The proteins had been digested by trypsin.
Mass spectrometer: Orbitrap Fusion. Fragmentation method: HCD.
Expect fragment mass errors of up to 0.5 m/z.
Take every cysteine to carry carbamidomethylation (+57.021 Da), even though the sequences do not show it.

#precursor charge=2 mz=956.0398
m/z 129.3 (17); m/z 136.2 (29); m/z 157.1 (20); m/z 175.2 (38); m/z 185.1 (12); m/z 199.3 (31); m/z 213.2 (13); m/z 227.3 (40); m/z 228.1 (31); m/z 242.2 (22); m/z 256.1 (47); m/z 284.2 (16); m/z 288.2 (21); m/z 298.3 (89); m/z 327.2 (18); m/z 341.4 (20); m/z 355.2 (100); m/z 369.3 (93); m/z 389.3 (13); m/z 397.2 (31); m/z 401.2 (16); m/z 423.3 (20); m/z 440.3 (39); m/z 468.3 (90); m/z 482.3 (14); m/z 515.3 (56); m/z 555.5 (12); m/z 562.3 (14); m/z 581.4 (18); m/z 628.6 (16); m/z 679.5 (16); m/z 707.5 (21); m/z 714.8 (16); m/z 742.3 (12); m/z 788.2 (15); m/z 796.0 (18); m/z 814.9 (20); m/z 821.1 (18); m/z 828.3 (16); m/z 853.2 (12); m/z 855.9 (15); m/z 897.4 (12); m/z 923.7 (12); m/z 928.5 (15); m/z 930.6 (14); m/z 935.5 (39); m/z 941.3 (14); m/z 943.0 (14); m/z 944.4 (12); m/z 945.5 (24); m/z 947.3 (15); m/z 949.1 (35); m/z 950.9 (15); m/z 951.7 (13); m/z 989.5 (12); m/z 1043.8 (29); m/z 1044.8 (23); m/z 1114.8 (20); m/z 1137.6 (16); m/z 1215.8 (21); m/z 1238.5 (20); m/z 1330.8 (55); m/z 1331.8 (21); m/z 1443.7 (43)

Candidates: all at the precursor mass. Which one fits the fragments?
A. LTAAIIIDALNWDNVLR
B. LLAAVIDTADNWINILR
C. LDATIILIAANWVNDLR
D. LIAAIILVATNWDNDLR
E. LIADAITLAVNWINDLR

Best fit: B
The number of matched b and y ions is 4 for A, 17 for B, 4 for C, 6 for D and 7 for E.

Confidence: 0.99
What each peak is: b4+ 369.3, b5+ 468.3, b3+ 298.3, y4+ 515.3, y11+ 1330.8, y12+ 1443.7, b2+ 227.3, y1+ 175.2, a2+ 199.3, y10+ 1215.8, y2+ 288.2, y11+ iso1 1331.8, a4+ 341.4, y1-H2O+ 157.1, y9+ 1114.8, b6+ 581.4, y3+ 401.2, p-H2O++ 947.3, y7+ 928.5